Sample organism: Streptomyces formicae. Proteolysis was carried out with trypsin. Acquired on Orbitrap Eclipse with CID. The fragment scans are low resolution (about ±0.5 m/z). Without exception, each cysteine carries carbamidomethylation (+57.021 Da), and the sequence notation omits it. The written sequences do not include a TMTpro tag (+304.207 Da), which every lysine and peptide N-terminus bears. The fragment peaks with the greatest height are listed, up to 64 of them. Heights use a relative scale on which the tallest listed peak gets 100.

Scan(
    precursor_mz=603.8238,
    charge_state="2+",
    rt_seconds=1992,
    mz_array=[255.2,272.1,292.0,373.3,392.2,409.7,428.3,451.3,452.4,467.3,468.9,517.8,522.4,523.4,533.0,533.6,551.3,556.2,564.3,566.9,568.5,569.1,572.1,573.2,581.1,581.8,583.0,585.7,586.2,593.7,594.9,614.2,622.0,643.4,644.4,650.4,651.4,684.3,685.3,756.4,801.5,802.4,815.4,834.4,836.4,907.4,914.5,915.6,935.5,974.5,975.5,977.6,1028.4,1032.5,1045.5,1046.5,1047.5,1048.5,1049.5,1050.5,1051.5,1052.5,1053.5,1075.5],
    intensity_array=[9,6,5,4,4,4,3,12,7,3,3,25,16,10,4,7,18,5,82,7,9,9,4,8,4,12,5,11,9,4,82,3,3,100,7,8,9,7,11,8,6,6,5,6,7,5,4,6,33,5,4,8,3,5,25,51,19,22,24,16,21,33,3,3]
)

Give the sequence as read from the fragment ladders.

Precursor neutral mass is 1205.633 Da (m/z 603.8238, charge state 2+).

The y ladder begins at 19.018 (water plus a proton) and is read from the C-terminus:
y2 272.1: +253.1 = a mass that would fit P + R
y? 428.3: +156.2 = a mass that would fit R, or G + V
y? 586.2: +157.9 = a mass that would fit A + S, or G + T
y? 643.4: +57.2 = G
y? 815.4: +172.0 = a mass that would fit A + T, or D + G
From the last y ion to the whole peptide (MH+): 391.2 = S with the terminal +304.21

b ladder as read from the N-terminus, with a proton (1.007) as the base:
b1 392.2: +391.2 = S with the terminal +304.21
b3 564.3: +172.1 = a mass that would fit A + T, or D + G
b? 836.4: +272.1 = a gap, left open
b? 935.5: +99.1 = V
b? 1032.5: +97.0 = P
Interval from the last b ion to the full peptide (MH+ less H2O): 156.1 = R

b 836.4 plus y 428.3 differs from the neutral mass plus two protons by 57.1 = G

What the steps support is S[172.1 Da]G[157.9 Da]GVPR; they leave the rest open.

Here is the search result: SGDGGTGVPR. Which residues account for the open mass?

- GD: calculated 172.048, observed 172.1
- GT: calculated 158.069, observed 157.9
Calculated mass 1205.633 Da; observed 1205.633 Da.

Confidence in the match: 99%
Peak annotations: 272.1 is y2 | 428.3 is y4 | 586.2 is y6 | 643.4 is y7 | 815.4 is y9 | 392.2 is b1 | 564.3 is b3 | 836.4 is b7 | 935.5 is b8 | 1032.5 is b9 | 255.2 is y2-NH3 | 907.4 is a8 | 594.9 is prec-H2O^2 | 644.4 is y7 13C